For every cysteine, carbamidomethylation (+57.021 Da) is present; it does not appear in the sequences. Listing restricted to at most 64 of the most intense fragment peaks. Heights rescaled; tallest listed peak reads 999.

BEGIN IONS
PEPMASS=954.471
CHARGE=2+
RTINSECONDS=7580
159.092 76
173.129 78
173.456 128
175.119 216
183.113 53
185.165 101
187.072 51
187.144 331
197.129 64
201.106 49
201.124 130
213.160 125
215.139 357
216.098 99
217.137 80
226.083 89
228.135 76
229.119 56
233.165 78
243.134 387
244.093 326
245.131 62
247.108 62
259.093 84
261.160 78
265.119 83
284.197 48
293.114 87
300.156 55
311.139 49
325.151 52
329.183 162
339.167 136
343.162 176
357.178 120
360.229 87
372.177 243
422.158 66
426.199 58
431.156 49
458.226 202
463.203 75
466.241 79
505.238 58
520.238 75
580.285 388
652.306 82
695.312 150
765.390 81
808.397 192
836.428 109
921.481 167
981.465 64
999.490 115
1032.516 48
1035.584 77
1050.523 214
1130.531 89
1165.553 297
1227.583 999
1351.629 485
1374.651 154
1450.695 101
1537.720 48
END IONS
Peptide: TINEVWDEIIDNGFSR
How sure: 0.90
Elemental formula: C84H126N22O29 | Matched intensity: 45% | Cleavages seen: 12 of 15 | Taxon: Fusobacterium nucleatum | Order not shown by the fragments: T1-I2, G13-S15
Ion assignments:
- y1 +R, 175.119
- y4 +GFS, 466.241
- y5 +N, 580.285
- y6 +D, 695.312
- y7 +I, 808.397
- y8 +I, 921.481
- y9 +E, 1050.523
- y10 +D, 1165.553
- y11 +W, 1351.629
- y12 +V, 1450.695
- b2 +TI, 215.139
- b3 +N, 329.183
- b4 +E, 458.226
- y9-H2O, 1032.516
- b2-H2O, 197.129
- a2, 187.144
- int(NEV-H2O), 325.151
- int(INE-H2O), 339.167
- int(NEV), 343.162
- int(INE), 357.178
- int(WDE), 431.156
- imm(W), 159.092

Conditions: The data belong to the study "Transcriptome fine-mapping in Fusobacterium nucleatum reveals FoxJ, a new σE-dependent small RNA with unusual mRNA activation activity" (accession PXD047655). Sample from Fusobacterium nucleatum subsp. nucleatum ATCC 23726. Sample details: strain: ATCC 23726; material: cells; genome: NZ_CP028109.1. Cleavage enzyme: trypsin. Fragmentation: HCD; instrument: Orbitrap Fusion.